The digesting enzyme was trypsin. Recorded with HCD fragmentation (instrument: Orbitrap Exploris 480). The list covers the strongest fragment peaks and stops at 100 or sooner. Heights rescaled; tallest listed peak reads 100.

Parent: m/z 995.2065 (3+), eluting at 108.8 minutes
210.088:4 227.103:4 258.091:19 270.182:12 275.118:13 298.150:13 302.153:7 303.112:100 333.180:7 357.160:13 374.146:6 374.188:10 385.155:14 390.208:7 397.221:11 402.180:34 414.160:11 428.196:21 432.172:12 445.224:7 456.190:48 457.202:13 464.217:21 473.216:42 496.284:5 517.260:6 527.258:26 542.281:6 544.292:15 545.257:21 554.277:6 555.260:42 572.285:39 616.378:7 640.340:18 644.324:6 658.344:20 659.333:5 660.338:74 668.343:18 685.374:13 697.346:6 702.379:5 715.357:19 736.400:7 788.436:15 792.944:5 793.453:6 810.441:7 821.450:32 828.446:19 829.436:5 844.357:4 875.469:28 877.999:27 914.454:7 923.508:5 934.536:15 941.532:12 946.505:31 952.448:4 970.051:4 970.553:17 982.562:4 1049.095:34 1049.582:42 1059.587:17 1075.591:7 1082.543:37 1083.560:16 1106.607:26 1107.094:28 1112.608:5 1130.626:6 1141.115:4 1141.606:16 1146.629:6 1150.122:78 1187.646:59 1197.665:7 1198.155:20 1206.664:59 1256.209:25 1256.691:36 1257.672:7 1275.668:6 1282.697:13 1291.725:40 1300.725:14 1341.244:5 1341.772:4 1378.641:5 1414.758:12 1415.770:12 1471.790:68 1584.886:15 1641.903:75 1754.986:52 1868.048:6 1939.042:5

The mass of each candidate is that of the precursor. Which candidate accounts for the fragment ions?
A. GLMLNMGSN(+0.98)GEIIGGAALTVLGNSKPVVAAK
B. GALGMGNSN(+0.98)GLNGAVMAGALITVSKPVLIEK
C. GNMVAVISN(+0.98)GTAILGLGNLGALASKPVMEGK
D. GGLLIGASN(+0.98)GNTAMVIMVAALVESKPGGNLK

GNMVAVISN(+0.98)GTAILGLGNLGALASKPVMEGK, choice C.

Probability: 85%
Peak labels:
303.112	b3
1150.122	y24++
1641.903	y17
660.338	y6
1471.790	y15
1206.664	y25++
1187.646	y12
1754.986	y18
456.190	b5-NH3
473.216	b5
555.260	b6-NH3
1291.725	y27++
572.285	b6
1049.095	y22++
402.180	b4
821.450	y17++
946.505	y9
875.469	y8
877.999	y18++
1106.607	y23++
1256.209	y26++
464.217	y4
1198.155	y25-NH3++
668.343	b7-NH3
1059.587	y10
1141.606	y24-NH3++
788.436	y7
934.536	y19++
1584.886	y16
544.292	a6
385.155	b4-NH3
1300.725	y13
275.118	a3
685.374	b7
270.182	int VAV
1415.770	y14 isotope
1414.758	y14
374.188	a4
302.153	int MVA
333.180	y3
736.400	y15++
1197.665	y25-H2O++
445.224	a5
1868.048	y19
554.277	b6-H2O
1130.626	y11
793.453	y16++ isotope
1112.608	y11-H2O
792.944	y16++
1341.244	y28++
1141.115	y24-H2O++
970.051	y20++